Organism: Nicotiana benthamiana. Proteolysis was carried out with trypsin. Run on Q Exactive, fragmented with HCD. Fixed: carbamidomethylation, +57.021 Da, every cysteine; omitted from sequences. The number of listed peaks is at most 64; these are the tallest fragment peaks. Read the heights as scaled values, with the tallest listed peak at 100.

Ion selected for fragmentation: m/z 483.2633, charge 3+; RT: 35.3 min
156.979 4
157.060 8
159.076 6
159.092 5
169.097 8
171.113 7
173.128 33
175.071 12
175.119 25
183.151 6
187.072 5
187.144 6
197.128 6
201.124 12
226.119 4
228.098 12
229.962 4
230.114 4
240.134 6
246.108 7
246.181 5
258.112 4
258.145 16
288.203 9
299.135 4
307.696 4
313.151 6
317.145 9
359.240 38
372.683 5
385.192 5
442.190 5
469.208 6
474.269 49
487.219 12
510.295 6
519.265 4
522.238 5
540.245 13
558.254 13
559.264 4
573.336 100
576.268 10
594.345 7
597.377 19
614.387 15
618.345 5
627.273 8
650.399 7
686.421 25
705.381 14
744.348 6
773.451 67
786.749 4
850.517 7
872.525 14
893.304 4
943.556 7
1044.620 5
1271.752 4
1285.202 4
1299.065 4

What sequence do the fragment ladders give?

The precursor m/z of 483.2633 at charge 3+ translates to a neutral mass of 1446.768 Da.

y series, reading in from the C-terminus, initial value water plus a proton (19.018):
y1 175.119: +156.101 = R
y2 288.203: +113.084 = L/I
y3 359.240: +71.037 = A
y4 474.269: +115.029 = D
y5 573.336: +99.067 = V
y6 686.421: +113.085 = L/I
y7 773.451: +87.030 = S
y8 872.525: +99.074 = V
y9 943.556: +71.031 = A
How far from the last y ion to MH+? 504.22 = an unread stretch

b series, reading in from the N-terminus, initial value a proton (1.007):
b2 175.071: +174.064 = possibly S + S
b3 246.108: +71.037 = A
b4 317.145: +71.037 = A
b? 576.268: +259.123 = a gap, perhaps K + M

b 317.145 plus y 943.556 differs from the neutral mass plus two protons by 188.08 = a gap, perhaps G + M, or S + T

Result: <gap 174.064>AA<gap 188.08>AVSLVDALR, incomplete where a mass is shown. L is written for L/I.

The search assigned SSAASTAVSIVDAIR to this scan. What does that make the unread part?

SS weighs 174.064, for the gap of 174.064.
ST weighs 188.080, for the gap of 188.08.
Whole peptide: calculated 1446.768 Da, measured 1446.768.

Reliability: confident
Matched peaks:
mz,ion
157.060,b2-18
159.076,internal-SA
171.113,internal-AV
173.128,internal-SI-28
175.071,b2
175.119,y1
187.072,internal-DA
201.124,internal-SI
228.098,b3-18
230.114,internal-SAA
240.134,internal-AVS-18
246.108,b3
258.145,internal-AVS
288.203,y2
299.135,b4-18
317.145,b4
359.240,y3
474.269,y4
487.219,b6-18
558.254,b7-18
573.336,y5
576.268,b7
686.421,y6
744.348,b9-18
773.451,y7
872.525,y8
943.556,y9